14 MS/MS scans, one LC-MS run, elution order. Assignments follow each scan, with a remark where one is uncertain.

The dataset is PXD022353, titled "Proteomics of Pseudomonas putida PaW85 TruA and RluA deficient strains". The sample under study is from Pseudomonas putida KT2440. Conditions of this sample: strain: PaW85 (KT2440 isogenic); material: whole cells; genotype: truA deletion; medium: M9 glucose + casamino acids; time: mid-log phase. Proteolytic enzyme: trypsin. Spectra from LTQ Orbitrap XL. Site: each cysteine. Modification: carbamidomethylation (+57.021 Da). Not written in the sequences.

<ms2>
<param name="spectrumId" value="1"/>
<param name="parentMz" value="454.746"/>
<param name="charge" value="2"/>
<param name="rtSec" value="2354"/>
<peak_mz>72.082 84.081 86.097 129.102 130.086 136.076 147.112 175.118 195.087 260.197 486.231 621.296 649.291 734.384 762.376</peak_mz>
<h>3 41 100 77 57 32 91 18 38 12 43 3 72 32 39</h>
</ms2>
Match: RAEEYLK
Reliability: fair
Annotated peaks: 84.081 Imm-K-NH3 | 86.097 Imm-L/I | 129.102 y1-H2O | 130.086 y1-NH3 | 136.076 Imm-Y | 147.112 y1 | 260.197 y2 | 486.231 b4 | 621.296 a5 | 649.291 b5 | 734.384 a6 | 762.376 b6

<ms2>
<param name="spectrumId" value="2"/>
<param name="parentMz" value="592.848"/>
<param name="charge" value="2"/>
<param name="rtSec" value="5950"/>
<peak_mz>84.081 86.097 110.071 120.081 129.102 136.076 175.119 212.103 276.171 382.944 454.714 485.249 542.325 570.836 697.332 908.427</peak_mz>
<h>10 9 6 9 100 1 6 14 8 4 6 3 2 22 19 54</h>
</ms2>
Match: unassigned

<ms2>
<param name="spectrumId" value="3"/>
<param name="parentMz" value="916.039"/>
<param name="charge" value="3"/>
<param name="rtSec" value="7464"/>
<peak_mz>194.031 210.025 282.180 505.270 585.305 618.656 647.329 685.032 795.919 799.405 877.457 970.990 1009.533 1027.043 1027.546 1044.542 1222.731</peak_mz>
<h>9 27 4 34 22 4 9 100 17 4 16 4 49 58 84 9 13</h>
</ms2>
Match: no confident match

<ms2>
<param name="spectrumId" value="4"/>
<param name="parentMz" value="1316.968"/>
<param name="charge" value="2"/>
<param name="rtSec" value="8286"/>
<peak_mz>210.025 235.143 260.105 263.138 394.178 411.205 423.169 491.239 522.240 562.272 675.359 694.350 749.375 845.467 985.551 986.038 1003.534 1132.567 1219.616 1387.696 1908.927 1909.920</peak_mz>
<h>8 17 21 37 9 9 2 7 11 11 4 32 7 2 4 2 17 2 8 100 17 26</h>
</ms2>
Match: no reliable match

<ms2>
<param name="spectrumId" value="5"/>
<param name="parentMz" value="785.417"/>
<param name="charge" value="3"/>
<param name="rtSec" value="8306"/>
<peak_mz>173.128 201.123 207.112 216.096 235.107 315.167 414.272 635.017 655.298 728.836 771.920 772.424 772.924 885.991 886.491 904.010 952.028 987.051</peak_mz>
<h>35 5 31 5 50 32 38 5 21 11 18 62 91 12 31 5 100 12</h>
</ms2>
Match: no peptide assigned

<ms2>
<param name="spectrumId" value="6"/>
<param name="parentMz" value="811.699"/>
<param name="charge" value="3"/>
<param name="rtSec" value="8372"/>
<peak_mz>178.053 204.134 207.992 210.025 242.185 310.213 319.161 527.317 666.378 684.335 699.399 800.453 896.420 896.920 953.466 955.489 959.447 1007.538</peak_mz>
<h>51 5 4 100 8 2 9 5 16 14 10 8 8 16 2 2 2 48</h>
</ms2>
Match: no confident match

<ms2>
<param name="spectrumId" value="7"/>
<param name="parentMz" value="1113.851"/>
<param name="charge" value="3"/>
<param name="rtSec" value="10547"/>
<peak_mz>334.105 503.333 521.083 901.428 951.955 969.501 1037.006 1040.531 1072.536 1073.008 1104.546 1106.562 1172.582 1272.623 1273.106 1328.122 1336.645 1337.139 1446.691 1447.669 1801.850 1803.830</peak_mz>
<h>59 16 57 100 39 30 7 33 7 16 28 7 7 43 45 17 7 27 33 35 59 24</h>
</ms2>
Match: MSDLGYQSNAQAGLTPCYNNLASYTDSLRK as its M+1 isotope
Reliability: good
Annotated peaks: 334.105 b3 | 503.333 y4 | 901.428 y15++ | 951.955 y16++ | 969.501 y8 | 1037.006 y18++ | 1040.531 y9 | 1072.536 y19++ | 1272.623 y23++ | 1328.122 y24-NH3++ | 1336.645 y24++ | 1337.139 y24++ isotope | 1446.691 y26++ | 1801.850 y15

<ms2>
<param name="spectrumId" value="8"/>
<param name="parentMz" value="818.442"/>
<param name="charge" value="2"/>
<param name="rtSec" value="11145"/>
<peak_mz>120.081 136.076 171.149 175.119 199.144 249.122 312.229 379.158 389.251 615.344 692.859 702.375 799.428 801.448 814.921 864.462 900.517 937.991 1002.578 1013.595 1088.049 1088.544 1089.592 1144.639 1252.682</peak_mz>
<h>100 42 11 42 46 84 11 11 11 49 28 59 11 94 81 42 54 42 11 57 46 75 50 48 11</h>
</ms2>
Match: YSQLMLVVSGPLGSGK
Reliability: good
Annotated peaks: 136.076 Imm-Y | 312.229 int. LVV | 379.158 b3 | 615.344 y7 | 702.375 y8 | 801.448 y9 | 900.517 y10 | 1013.595 y11 | 1144.639 y12

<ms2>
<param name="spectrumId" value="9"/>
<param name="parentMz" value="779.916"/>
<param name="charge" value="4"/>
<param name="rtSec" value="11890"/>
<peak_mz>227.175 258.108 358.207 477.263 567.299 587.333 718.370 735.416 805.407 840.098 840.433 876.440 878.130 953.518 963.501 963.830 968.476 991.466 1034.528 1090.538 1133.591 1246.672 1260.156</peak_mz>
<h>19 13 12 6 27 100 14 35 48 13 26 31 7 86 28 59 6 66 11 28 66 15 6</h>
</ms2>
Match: unassigned

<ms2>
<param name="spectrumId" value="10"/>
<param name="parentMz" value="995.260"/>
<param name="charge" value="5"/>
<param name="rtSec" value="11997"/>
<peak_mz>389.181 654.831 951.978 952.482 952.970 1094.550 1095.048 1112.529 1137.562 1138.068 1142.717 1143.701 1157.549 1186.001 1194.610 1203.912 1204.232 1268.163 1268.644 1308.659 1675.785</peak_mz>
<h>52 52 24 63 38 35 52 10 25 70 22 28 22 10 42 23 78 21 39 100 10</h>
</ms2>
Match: no reliable match

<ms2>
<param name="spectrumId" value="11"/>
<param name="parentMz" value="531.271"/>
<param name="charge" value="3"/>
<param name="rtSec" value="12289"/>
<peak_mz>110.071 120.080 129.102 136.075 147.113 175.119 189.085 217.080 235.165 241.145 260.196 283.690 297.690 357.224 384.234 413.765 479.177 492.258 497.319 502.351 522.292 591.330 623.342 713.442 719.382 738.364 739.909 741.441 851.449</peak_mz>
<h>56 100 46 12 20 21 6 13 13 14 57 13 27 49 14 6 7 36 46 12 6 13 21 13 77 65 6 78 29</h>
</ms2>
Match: SESIDEIVGAVSVMR
Reliability: good
Annotated peaks: 175.119 y1 | 189.085 a2 | 217.080 b2 | 492.258 y4 | 591.330 y5 | 719.382 y7

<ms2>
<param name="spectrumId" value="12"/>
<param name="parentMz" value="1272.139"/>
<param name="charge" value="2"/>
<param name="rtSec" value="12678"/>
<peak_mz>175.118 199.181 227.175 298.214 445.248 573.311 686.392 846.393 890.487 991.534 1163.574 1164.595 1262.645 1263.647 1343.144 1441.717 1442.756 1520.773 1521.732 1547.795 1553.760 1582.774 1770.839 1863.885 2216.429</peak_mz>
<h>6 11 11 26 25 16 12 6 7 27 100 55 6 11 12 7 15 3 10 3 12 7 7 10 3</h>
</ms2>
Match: not identified

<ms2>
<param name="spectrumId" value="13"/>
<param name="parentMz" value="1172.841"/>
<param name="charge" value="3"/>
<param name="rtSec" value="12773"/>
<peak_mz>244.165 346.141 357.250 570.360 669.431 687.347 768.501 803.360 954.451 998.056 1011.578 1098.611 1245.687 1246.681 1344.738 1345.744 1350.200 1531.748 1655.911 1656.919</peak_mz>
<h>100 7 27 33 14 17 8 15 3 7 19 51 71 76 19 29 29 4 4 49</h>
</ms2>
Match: not identified

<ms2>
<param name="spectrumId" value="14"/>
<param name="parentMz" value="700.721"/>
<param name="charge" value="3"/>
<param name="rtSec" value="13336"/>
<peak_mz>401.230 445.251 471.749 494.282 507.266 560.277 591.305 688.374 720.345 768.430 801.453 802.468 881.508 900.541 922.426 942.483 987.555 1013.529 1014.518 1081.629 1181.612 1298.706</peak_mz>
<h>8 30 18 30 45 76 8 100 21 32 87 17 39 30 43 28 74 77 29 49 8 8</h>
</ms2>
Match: TVREVVEEAVSVIKDAQAR as its M+1 isotope
Reliability: good
Annotated peaks: 401.230 y7++ | 445.251 y4 | 471.749 b8++ | 494.282 y9++ | 507.266 b9++ | 560.277 y5 | 591.305 b11-H2O++ | 688.374 y6 | 801.453 y7 | 900.541 y8 | 942.483 b8 | 987.555 y9 | 1013.529 b9 | 1181.612 b11-H2O | 1298.706 b12